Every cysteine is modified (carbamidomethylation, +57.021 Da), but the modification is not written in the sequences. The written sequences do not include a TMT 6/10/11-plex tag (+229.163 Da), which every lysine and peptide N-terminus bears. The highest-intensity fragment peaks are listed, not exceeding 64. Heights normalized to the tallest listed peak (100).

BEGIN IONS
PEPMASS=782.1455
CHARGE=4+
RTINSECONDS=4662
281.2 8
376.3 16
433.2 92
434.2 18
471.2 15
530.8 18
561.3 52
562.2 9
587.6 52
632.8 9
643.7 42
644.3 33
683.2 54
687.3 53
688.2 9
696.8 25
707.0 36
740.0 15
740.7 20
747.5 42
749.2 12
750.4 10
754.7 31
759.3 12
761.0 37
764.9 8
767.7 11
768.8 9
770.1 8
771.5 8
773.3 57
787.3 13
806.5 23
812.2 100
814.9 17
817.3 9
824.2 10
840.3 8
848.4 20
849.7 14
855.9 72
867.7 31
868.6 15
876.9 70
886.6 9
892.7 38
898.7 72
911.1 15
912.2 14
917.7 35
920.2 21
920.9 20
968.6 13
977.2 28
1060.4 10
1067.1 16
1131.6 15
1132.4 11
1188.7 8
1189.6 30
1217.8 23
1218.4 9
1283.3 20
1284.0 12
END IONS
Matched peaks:
ion	m/z
y1	376.3
y2	433.2
y3	561.3
y3++	281.2
y11++	740.7
y13++	848.4
y14++	876.9
y15++	920.9
y16++	977.2
b5	817.3
b8	1060.4
b13++	759.3
b14++	824.2
b15++	867.7
b18++	1067.1
b21++	1217.8
b22++	1283.3
b12-H2O++	707.0
b13-H2O++	750.4
b14-H2O++	814.9
b4-NH3 or b11++	687.3
b19++ or y8-H2O	1131.6
y2 M+1	434.2
y3 M+1	562.2
Candidates: {"VFNNIGADLLSGSESENREDGMQGK": 0.99}
PTMs: only the fixed ones
Formula: C125[13C]8H215N35[15N]2O47S
Calculated mass: 3124.5501 Da
Matched intensity: 37%
Bond coverage: 14 of 24
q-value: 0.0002
Protein match: SCY1-like protein 2 (Scyl2, Q8CFE4)
Protein positions: 648-672
Organism: Mus musculus
Stretches of unproven order: V1-I5, G6-D8, E16-R18, E19-G21

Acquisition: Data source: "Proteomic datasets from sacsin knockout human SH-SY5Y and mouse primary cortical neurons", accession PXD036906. Sample organism: Mus musculus. The sample was digested using trypsin. Ion dissociation was performed by CID. Low-resolution MS/MS; allow 0.5 m/z on fragment masses.